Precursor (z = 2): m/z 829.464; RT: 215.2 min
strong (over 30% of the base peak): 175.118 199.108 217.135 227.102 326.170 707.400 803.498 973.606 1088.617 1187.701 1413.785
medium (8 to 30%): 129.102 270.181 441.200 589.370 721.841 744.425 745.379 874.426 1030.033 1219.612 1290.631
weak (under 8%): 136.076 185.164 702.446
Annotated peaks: {"y_1 +R": 175.118, "y_5": 589.370, "y_6 +I": 702.446, "y_7 +T": 803.498, "y_9 +GL": 973.606, "y_10 +D": 1088.617, "y_11 +V": 1187.701, "y_13 +PE": 1413.785, "y_13^2+": 707.400, "a_2": 217.135, "int(PE-CO)": 199.108, "int(PE)": 227.102, "int(PEV)": 326.170, "int(PEVD)": 441.200}
Call: MLPEVDGLTIVTTLR [0.99]
Theoretical neutral mass: 1656.9120 Da
Organism: Pseudomonas putida

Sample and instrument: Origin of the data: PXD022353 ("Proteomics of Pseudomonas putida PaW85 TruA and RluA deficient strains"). Taxon: Pseudomonas putida KT2440. Sample details: strain: PaW85 (KT2440 isogenic); material: whole cells; genotype: truA deletion; medium: M9 glucose + casamino acids; time: mid-log phase. Protease: trypsin. Instrument for these spectra: LTQ Orbitrap XL.